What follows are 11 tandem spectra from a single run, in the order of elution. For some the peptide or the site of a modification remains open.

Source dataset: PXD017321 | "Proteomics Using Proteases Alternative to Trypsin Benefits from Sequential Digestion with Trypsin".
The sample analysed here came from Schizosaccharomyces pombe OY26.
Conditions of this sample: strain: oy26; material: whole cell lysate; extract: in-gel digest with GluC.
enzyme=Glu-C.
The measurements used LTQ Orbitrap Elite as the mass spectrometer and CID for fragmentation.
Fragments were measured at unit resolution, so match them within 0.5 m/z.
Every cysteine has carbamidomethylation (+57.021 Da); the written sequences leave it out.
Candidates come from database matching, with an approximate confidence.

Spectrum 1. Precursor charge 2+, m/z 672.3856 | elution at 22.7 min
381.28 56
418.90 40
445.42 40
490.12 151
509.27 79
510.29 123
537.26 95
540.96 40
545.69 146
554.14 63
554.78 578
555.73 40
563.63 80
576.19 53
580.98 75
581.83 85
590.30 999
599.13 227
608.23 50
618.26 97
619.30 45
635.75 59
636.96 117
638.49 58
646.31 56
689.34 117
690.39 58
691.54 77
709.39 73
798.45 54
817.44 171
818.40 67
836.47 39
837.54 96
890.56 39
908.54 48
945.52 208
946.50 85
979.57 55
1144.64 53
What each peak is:
mz,ion
381.28,b4-H2O+
490.12,y5+
509.27,b5-H2O+
510.29,b5-NH3+
537.26,y10++
554.78,b11-H2O++ or b11-NH3++
563.63,b11++ or y11-H2O++
590.30,b12-H2O++ or b12-NH3++
618.26,y6+
619.30,y6+ 13C
638.49,b6-NH3+
689.34,y7+
690.39,y7+ 13C
709.39,b7-NH3+
817.44,y8+
818.40,y8+ 13C
836.47,b8-H2O+
837.54,b8-NH3+
908.54,b9-NH3+
945.52,y9+
946.50,y9+ 13C
979.57,b10-NH3+
1144.64,y11+
Likeliest peptide: QAAKKKAKAAEAE, confident
Mass error: -0.2 ppm
Cleavages seen: 7 of 12
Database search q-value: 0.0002

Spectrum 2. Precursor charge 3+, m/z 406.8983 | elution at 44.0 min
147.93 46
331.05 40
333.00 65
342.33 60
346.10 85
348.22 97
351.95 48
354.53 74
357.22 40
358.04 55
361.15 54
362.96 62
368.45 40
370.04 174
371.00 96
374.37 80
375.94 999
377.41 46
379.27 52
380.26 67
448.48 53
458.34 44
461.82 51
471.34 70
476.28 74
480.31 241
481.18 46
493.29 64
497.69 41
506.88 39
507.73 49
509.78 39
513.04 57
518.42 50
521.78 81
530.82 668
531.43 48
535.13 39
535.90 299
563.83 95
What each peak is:
mz,ion
147.93,y1+
361.15,b4+
476.28,y4+
480.31,y8++
521.78,y9-H2O++
530.82,y9++
Likeliest peptide: GTTTRLIRATE, probable
Mass error: +0.2 ppm
Cleavages seen: 5 of 10
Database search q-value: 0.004

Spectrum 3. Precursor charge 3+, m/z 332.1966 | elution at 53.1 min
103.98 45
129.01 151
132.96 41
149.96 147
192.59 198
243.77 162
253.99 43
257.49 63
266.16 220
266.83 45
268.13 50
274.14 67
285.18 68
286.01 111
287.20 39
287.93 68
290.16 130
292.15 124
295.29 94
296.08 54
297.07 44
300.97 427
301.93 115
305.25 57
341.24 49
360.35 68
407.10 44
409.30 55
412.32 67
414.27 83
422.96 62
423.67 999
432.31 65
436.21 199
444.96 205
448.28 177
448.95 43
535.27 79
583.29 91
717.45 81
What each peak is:
mz,ion
103.98,imm M
149.96,y1+
290.16,y3-H2O+
292.15,y5++
412.32,b4+
414.27,b8-H2O++
423.67,b8++
436.21,y4+
448.28,y8++
583.29,y5+
Likeliest peptide: VKAIFKSAM, confident
Mass error: -0.2 ppm
Cleavages seen: 4 of 8
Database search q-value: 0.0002

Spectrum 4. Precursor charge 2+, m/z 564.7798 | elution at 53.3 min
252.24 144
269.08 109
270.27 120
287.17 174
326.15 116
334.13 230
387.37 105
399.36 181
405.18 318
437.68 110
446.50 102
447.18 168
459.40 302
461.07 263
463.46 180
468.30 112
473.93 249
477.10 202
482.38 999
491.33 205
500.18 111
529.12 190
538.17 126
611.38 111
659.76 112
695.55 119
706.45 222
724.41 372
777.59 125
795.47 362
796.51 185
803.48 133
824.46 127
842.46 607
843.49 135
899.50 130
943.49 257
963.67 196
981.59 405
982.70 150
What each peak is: nothing assigned
Likeliest peptide: none found

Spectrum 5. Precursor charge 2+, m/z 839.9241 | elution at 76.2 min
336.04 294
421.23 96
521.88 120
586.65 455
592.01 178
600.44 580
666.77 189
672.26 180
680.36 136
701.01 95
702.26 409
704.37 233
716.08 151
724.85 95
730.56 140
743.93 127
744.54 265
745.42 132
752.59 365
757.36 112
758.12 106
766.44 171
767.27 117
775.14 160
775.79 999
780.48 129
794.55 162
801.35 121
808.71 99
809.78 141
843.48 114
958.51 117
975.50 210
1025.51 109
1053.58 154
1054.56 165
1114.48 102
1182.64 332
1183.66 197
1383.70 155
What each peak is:
mz,ion
336.04,b3+
421.23,a4+
600.44,b10++
672.26,y11++
680.36,b11++
701.01,y12++
704.37,b6+
716.08,b12++
801.35,y7-H2O+
843.48,b7-NH3+
958.51,y8-NH3+
975.50,y8+
1053.58,b9-NH3+
1114.48,y9-NH3+
1182.64,b10-NH3+
1183.66,b10-NH3+ 13C
1383.70,y12-NH3+
Likeliest peptide: MFGLVRRPLECATE, confident
Mass error: +0.3 ppm
Cleavages seen: 6 of 13
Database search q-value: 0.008

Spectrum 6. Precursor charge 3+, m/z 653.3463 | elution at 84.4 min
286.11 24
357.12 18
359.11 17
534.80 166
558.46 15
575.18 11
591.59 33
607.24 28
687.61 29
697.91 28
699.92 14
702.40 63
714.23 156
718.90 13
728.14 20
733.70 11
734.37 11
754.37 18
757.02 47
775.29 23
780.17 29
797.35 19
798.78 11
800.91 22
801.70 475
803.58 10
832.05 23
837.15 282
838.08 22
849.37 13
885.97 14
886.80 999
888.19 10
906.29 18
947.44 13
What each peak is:
mz,ion
286.11,b3+
534.80,y14+++
591.59,y16+++
801.70,y14++
837.15,y15++
886.80,y16++
Likeliest peptide: SVVAPQVDVSKWSGKELE, probable
Mass error: +0.7 ppm
Cleavages seen: 3 of 17
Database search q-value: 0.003

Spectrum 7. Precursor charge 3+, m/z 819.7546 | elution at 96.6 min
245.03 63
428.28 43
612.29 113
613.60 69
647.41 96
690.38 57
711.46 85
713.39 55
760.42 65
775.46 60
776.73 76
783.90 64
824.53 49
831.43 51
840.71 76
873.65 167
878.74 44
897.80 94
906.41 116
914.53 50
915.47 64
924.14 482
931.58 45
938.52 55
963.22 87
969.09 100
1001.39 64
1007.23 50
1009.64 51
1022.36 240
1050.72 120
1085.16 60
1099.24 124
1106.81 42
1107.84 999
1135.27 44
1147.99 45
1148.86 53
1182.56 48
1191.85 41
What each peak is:
mz,ion
245.03,y2+
428.28,b4+
612.29,y6+
690.38,b6+
713.39,y7+
775.46,a7+
931.58,b8+
963.22,b16-H2O++
Likeliest peptide: GVRDYVLKYKDYLMTPVGNPE, probable
Mass error: +0.4 ppm
Cleavages seen: 6 of 20
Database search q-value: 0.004

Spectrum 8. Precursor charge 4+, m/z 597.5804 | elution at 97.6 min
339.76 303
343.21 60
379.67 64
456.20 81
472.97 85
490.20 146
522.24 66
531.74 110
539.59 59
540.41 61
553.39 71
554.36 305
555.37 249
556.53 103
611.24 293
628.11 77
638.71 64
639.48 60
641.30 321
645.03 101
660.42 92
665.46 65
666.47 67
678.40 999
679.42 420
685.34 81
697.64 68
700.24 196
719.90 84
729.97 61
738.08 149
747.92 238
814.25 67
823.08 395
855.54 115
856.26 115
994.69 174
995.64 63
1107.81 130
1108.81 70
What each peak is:
mz,ion
339.76,y6++
343.21,b4+
456.20,b5+
554.36,b11++
611.24,b12++
641.30,y12++
645.03,y18+++
660.42,y6-H2O+
665.46,b7-H2O+
666.47,b7-NH3+
678.40,y6+
679.42,y6+ 13C
697.64,y13++
719.90,b14++
855.54,b17++
994.69,b10+
995.64,b10+ 13C
1107.81,b11+
1108.81,b11+ 13C
Likeliest peptide: SAIALVKPTILLGCSGQPGKFTE, probable
Mass error: -0.2 ppm
Cleavages seen: 7 of 22
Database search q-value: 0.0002

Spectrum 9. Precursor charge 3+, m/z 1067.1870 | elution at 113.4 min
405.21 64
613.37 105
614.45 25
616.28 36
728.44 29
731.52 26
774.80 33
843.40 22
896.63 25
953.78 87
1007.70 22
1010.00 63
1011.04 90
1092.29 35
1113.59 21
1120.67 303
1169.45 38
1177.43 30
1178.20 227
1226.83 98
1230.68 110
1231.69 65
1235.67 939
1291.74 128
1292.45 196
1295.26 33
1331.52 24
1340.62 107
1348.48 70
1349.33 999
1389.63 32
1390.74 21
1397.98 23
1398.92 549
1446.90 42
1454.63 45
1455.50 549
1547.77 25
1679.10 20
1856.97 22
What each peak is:
mz,ion
405.21,b3+
613.37,y5+
614.45,y5+ 13C
728.44,y6+
731.52,b6+
774.80,y14++
843.40,y7+
896.63,y16++
953.78,y17++
1010.00,y18++
1177.43,y21++
1230.68,y11+
1231.69,y11+ 13C
1291.74,y23++
1340.62,y24-NH3++
1348.48,y24++
1446.90,y13+
1454.63,y26++
1547.77,y14+
Likeliest peptide: YQLVNIDDGYLNLMTTDGTTKDDVRLPE, confident
Mass error: +0.0 ppm
Cleavages seen: 15 of 27
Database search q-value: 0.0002

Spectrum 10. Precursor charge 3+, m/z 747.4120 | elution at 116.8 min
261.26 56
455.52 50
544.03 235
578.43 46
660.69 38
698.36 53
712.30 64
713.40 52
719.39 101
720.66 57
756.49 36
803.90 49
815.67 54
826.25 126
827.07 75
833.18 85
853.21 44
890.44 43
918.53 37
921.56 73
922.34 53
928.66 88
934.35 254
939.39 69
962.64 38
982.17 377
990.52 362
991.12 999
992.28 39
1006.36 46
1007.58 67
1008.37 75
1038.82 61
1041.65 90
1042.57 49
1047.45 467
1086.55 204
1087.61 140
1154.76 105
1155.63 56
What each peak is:
mz,ion
261.26,y2+
544.03,y10++
833.18,b16++
921.56,y17++
928.66,b9+
934.35,b18++
990.52,b19++
1007.58,y19++
1041.65,b10+
1042.57,b10+ 13C
1047.45,b20++
1086.55,y10+
1087.61,y10+ 13C
1154.76,b11+
1155.63,b11+ 13C
Likeliest peptide: IITAPLDGM[Oxidation]ILPGVTRDSILE, confident
Mass error: +0.4 ppm
Cleavages seen: 9 of 20
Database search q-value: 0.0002

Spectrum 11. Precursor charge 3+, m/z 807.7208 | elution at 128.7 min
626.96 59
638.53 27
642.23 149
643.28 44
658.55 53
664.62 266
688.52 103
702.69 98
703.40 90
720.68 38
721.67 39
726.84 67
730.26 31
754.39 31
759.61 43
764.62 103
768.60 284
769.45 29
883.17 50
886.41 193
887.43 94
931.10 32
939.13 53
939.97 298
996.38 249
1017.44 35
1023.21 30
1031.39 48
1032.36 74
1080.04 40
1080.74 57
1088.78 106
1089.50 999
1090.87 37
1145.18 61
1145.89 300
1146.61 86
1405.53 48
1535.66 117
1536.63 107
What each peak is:
mz,ion
638.53,b10++
658.55,y6+
702.69,b11++
754.39,y13-H2O++
759.61,b12-H2O++
768.60,b12++
886.41,y8+
887.43,y8+ 13C
996.38,b16++
1031.39,b17++
1080.04,b18-H2O++
1145.89,b19++
1146.61,y10+ or b9+
1535.66,b12+
1536.63,b12+ 13C
Likeliest peptide: IEQFYNTHIEEMPMNIADLI, confident
Mass error: +0.6 ppm
Cleavages seen: 7 of 19
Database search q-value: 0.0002